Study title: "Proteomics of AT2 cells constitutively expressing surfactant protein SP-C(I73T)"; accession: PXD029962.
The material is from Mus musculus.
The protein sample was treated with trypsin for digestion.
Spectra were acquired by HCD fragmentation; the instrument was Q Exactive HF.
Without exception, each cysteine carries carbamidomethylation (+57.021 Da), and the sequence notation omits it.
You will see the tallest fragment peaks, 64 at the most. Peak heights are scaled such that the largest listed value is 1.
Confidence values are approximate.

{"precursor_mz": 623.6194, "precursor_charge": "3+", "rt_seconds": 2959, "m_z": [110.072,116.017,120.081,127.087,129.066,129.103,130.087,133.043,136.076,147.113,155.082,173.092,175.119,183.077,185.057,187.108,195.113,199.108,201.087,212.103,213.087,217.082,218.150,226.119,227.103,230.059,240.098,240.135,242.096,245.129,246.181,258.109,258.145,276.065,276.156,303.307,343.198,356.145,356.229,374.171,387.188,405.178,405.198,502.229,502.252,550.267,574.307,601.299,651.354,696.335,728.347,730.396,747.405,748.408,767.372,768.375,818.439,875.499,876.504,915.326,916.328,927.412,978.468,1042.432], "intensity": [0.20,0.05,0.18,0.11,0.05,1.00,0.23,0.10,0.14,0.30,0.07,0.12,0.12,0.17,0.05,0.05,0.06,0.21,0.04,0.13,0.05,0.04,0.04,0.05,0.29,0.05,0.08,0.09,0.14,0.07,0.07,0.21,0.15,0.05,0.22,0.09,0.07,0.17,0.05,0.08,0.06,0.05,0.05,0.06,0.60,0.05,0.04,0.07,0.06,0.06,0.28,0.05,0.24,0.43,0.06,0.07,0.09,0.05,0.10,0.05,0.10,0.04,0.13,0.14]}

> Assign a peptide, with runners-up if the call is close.
KYFQEACDVPEPEEK (99%)

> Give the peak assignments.
F immonium 120.081; y1-18 129.103; y1-17 130.087; C(cam) immonium 133.043; Y immonium 136.076; y1 147.113; y2-18 258.145; y2 276.156; internal-EPE 356.145; y3-18 387.188; internal-FQE 405.178; y3 405.198; y4 502.252; b4-17 550.267; b5 696.335; y6 728.347; b6 767.372; b7 927.412; b8 1042.432

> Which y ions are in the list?
y1, y2, y3, y4 and y6.

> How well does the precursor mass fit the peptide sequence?
Computed m/z 623.6172, giving +3.5 ppm error.

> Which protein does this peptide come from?
Ras GTPase-activating-like protein IQGAP2 (Iqgap2, Q3UQ44), residues 1177 to 1191.